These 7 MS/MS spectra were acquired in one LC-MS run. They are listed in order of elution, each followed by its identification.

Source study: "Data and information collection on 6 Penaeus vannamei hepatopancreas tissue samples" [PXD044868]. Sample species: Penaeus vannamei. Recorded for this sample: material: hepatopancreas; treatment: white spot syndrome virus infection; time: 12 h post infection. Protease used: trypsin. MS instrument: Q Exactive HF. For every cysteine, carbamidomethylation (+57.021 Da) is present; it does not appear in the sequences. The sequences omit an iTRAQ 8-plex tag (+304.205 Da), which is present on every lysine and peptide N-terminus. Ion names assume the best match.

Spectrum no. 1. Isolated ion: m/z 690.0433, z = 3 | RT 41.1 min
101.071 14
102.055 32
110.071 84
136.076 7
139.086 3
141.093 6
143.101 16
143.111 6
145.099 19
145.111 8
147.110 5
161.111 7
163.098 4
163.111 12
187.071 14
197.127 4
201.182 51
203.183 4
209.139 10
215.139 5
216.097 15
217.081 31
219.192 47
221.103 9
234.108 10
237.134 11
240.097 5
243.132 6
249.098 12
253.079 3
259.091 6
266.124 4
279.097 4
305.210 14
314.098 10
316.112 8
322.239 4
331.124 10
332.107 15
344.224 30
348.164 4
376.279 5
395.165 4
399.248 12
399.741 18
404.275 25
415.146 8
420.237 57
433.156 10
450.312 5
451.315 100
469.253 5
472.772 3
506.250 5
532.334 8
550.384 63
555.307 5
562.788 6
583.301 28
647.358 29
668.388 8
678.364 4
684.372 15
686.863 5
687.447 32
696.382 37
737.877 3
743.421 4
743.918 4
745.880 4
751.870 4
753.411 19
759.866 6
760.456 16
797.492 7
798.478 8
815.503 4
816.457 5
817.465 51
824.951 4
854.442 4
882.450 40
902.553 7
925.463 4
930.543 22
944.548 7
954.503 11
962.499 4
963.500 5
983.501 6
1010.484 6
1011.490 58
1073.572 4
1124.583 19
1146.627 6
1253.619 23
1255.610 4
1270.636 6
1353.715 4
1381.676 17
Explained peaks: y1 = 451.315, immonium H = 110.071, y2 = 550.384, b6 = 1011.490, b1 = 420.237, b5 = 882.450, b3 = 696.382, immonium E = 102.055, y3 = 687.447, y3++ = 344.224, b2 = 583.301, b8 = 1253.619, b4 = 753.411, b7 = 1124.583, y4-NH3++ = 399.741, b9 = 1381.676, p-NH3+++ = 684.372, GE internal = 187.071, immonium Q = 101.071, cleaved tag = 305.210, HV internal = 237.134, HV-CO internal = 209.139, y4-NH3 = 798.478, GEE internal = 316.112, a3 = 668.388, y5 = 944.548, immonium Y = 136.076, y4-H2O = 797.492, a6 = 983.501, b10++ = 759.866, EL internal = 243.132, EE internal = 259.091, a2 = 555.307, EL-CO internal = 215.139, y9++ = 686.863, y4 = 815.503, y10++ 13C = 743.918, EQH internal = 395.165, QH internal = 266.124, y11++ = 824.951, y10++ = 743.421, b3-H2O = 678.364, y5++ = 472.772
Candidate sequences:
#1 DYLGEELEQHVK (prob. 0.99)

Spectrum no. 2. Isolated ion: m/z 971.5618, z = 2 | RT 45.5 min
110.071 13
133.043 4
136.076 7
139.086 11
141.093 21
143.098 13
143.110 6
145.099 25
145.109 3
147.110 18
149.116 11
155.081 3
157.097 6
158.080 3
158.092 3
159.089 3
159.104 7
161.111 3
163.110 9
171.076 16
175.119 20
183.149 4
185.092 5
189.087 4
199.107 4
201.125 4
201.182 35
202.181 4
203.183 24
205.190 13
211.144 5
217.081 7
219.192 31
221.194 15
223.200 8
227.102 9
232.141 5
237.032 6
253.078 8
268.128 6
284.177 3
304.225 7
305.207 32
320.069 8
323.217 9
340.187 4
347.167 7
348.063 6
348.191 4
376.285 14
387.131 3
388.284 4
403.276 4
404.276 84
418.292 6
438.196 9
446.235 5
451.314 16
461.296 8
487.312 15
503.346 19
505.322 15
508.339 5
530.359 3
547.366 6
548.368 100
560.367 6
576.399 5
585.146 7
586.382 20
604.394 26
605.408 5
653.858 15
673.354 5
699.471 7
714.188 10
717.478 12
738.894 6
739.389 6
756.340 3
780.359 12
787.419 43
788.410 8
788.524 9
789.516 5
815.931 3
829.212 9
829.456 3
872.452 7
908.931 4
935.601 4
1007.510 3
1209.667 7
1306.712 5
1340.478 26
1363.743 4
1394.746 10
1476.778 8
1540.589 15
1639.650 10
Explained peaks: y2 = 548.368, b1 = 404.276, b3 = 604.394, b3-H2O = 586.382, b2 = 503.346, y1 = 451.314, a1 = 376.285, b4 = 717.478, b11 = 1394.746, b5 = 788.524, b4-H2O = 699.471, a3 = 576.399, b6 = 935.601, y2-H2O = 530.359, y7 = 1007.510
Candidate sequences:
#1 VVTIAFGESADPK (prob. 0.99)

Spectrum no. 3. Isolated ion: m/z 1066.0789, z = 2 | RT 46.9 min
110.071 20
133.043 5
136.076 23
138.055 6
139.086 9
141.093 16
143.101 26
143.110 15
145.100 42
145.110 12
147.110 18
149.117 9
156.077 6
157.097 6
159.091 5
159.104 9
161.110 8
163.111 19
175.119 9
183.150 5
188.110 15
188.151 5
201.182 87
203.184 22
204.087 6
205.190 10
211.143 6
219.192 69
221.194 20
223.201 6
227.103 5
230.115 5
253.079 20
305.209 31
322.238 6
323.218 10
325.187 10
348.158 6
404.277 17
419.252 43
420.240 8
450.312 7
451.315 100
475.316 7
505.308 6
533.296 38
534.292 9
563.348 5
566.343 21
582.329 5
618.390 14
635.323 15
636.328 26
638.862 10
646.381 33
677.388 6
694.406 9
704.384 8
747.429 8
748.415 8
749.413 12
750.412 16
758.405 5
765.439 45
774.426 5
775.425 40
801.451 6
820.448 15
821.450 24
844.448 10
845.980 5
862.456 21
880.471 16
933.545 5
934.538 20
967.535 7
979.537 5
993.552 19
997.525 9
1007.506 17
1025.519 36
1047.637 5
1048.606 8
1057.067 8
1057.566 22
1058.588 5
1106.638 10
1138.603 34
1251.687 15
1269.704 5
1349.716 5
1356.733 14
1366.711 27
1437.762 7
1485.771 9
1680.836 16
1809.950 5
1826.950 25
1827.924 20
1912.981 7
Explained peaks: y1 = 451.315, y4 = 765.439, b1 = 419.252, b4 = 775.425, b2 = 533.296, b6 = 1025.519, b7 = 1138.603, b3 = 646.381, b9 = 1366.711, immonium Y = 136.076, p-NH3++ = 1057.566, y2 = 566.343, b5 = 862.456, y6 = 993.552, b6-H2O = 1007.506, y5 = 880.471, b12 = 1680.836, b8 = 1251.687, a3 = 618.390, y9 = 1356.733, y7 = 1106.638, b5-H2O = 844.448, a6 = 997.525, y10 = 1485.771, y3 = 694.406, y4-NH3 = 748.415, y4-H2O = 747.429, p-H2O++ = 1057.067, b10 = 1437.762, a2 = 505.308, y8 = 1269.704, b4-NH3 = 758.405
Candidate sequences:
#1 NNLESYILDAQDK (prob. 0.99)

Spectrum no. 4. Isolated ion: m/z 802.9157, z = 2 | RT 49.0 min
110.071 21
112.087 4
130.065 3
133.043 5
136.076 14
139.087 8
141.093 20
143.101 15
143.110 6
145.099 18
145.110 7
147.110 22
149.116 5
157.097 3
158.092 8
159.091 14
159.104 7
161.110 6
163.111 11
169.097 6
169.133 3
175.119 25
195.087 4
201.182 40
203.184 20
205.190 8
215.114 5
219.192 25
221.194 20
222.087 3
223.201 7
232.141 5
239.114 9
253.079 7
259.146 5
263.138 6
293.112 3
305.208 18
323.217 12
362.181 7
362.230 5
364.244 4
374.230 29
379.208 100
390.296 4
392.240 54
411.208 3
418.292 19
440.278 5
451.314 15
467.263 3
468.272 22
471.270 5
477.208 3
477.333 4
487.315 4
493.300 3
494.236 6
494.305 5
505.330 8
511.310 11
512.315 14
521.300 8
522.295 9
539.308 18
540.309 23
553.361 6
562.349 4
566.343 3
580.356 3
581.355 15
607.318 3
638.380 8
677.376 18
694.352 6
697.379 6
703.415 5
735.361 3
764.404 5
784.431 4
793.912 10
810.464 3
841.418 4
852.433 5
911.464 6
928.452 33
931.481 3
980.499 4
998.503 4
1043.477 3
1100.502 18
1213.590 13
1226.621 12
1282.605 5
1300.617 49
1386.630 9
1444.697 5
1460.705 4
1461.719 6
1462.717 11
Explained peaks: y3 = 379.208, b1 = 392.240, y8 = 928.452, y1 = 175.119, y10 = 1100.502, b4 = 677.376, y11 = 1213.590, b9 = 1226.621, p-H2O++ = 793.912, b2 = 505.330, y1-NH3 = 158.092, y3-NH3 = 362.181, y6 = 694.352, y4 = 494.236, y2 = 232.141, y2-NH3 = 215.114, b5 = 764.404, b2-H2O = 487.315, b3 = 562.349, a1 = 364.244, y7 = 841.418, immonium R-NH3 = 112.087, b7-H2O = 980.499, a2 = 477.333, b7 = 998.503, y4-NH3 = 477.208, y9 = 1043.477, y5 = 607.318
Candidate sequences:
#1 SLGDSFSLDFGR (prob. 0.99)

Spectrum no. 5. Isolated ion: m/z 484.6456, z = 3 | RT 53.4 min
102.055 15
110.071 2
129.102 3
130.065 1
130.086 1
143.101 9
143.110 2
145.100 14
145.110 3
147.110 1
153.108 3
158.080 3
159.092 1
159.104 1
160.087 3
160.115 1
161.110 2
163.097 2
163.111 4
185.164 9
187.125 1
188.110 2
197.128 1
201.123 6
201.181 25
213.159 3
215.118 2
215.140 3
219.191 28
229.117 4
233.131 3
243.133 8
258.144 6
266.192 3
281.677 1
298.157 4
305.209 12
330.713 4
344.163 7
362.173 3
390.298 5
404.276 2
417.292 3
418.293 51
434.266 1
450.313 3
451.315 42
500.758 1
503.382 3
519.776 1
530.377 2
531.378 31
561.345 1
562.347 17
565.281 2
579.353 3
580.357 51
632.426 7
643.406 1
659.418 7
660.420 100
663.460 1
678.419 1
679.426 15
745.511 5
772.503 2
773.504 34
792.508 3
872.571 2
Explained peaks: b3 = 660.420, y2 = 580.357, b1 = 418.293, y1 = 451.315, b4 = 773.504, b2 = 531.378, y2-H2O = 562.347, y3 = 679.426, immonium E = 102.055, cleaved tag = 305.209, LV-CO internal = 185.164, LE internal = 243.133, a3 = 632.426, VE-CO internal = 201.123, a4 = 745.511, a1 = 390.298, VE internal = 229.117, a2 = 503.382, LV internal = 213.159, y4 = 792.508, b5 = 872.571, y2-H2O++ = 281.677
Candidate sequences:
#1 LLELVEK (prob. 0.99)

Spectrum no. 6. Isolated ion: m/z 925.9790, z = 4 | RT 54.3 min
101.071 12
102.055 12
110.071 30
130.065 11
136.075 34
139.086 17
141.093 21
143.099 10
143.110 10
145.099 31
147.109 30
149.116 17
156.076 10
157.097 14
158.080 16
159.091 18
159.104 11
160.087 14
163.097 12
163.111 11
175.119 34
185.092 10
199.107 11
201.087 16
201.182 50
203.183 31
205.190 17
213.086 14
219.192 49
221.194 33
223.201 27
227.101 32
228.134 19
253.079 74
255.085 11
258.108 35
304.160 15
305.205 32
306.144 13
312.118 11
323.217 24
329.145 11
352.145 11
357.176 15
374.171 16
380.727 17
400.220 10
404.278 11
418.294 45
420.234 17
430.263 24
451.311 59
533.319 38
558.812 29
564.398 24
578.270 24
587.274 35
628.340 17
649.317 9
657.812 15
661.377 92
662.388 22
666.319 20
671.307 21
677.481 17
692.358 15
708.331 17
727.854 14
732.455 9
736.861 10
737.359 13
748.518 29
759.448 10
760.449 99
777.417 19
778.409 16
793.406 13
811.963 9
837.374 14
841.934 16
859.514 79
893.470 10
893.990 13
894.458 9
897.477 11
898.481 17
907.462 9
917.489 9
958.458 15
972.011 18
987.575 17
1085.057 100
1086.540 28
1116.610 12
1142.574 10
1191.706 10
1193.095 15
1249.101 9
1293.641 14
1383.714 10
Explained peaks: y15++ = 1085.057, b4 = 760.449, b3 = 661.377, b5 = 859.514, b1 = 418.294, b2 = 533.319, y1 = 175.119, y10++ = 777.417, y13++ = 972.011, y12++ = 898.481, b6 = 987.575, y5 = 708.331, y11++ = 841.934, PEF internal = 374.171, y17++ = 1193.095, VQE internal = 357.176, y2 = 304.160, y8++ = 692.358, y6 = 837.374, immonium E = 102.055, b7 = 1116.610, immonium Q = 101.071, QEA internal = 329.145, y8 = 1383.714, y16++ = 1142.574, y18-NH3++ = 1249.101, a4 = 732.455
Candidate sequences:
#1 LDQVVQEAETDPEFLEGINKEQFEER (prob. 0.99)

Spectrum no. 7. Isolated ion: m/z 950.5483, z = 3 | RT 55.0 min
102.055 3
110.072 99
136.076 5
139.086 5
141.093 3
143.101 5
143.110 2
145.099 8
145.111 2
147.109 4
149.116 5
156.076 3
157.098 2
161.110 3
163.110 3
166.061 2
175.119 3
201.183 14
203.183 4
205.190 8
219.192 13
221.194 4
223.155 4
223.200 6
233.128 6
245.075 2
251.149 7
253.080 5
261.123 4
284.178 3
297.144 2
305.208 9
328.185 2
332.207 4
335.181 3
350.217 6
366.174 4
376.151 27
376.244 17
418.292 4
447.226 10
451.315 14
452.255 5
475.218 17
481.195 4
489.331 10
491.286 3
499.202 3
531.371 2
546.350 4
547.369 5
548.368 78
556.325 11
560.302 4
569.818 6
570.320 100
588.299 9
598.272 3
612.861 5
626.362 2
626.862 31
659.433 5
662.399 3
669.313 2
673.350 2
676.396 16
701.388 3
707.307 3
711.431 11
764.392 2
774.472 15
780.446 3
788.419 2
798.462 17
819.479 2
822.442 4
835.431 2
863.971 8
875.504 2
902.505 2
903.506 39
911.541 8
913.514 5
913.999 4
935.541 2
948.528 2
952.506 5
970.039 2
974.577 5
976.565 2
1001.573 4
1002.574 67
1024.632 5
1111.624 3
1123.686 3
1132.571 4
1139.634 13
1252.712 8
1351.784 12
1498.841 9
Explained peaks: b8++ = 570.320, immonium H = 110.072, y2 = 548.368, b7 = 1002.574, b6 = 903.506, b9++ = 626.862, PYD internal = 376.151, y4 = 798.462, b1 = 376.244, VPYD internal = 475.218, b10++ = 676.396, b5 = 774.472, y1 = 451.315, b8 = 1139.634, b10 = 1351.784, y3 = 711.431, b2 = 489.331, y10 = 1498.841, PYDVL internal = 588.299, b9 = 1252.712, y5 = 911.541, b13++ = 863.971, HL internal = 251.149, VHL internal = 350.217, PY-CO internal = 233.128, a7 = 974.577, b4 = 659.433, b14++ = 913.514, y6 = 1024.632, immonium Y = 136.076, b3 = 546.350, EVH internal = 366.174, HL-CO internal = 223.155, PY internal = 261.123, immonium E = 102.055, y7 = 1123.686, y9++ = 701.388, y4-H2O = 780.446, DE internal = 245.075, DVL internal = 328.185, b15++ = 970.039
Candidate sequences:
#1 ALGLDEVHLVPYDVLLSYPK (prob. 0.99)